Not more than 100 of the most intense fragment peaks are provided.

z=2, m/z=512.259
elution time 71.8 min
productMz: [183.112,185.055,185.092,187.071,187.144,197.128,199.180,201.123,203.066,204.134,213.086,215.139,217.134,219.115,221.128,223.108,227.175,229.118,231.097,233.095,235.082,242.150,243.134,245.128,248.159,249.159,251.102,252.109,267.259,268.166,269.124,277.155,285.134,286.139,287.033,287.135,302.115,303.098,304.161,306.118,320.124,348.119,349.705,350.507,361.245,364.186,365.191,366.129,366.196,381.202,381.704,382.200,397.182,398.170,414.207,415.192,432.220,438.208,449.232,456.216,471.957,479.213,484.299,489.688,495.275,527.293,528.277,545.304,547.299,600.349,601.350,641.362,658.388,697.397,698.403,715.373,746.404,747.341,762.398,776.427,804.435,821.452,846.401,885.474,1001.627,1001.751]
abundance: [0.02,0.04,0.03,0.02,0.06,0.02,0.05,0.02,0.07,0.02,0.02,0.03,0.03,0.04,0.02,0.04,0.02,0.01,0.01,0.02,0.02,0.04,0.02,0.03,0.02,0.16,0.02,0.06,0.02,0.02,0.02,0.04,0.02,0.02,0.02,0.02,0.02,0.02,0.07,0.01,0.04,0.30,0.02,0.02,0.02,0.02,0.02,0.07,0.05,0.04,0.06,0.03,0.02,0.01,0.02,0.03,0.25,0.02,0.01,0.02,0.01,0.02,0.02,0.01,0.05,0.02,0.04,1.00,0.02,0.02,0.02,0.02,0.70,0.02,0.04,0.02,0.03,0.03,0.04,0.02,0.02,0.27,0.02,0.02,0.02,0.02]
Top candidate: DSYILQER
Est. probability: 99%
PTMs: none | Calculated monoisotopic mass: 1022.5033 Da | Bonds covered: 5 of 7 | Protein: Thiamine biosynthesis protein ThiS (thiS, Q8KEJ0) | Position in protein: 86-93 | Taxon: Chlorobaculum tepidum
Peaks accounted for:
185.055: b2-H2O
199.180: int IL-CO
203.066: b2
223.108: int SY-CO
227.175: int IL
242.150: int LQ
249.159: int YI-CO
251.102: int SY
277.155: int YI
287.135: y2-NH3
304.161: y2
348.119: b3-H2O
364.186: int SYI
366.129: b3
414.207: y3-H2O
415.192: y3-NH3
432.220: y3
479.213: b4
527.293: y4-H2O
528.277: y4-NH3
545.304: y4
641.362: y5-NH3
658.388: y5
821.452: y6

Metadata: Species sampled: Chlorobaculum tepidum TLS. Recorded for this sample: material: whole cell lysate; time: 20 hours post incubation. Digestion: trypsin. Fragmentation was done with HCD.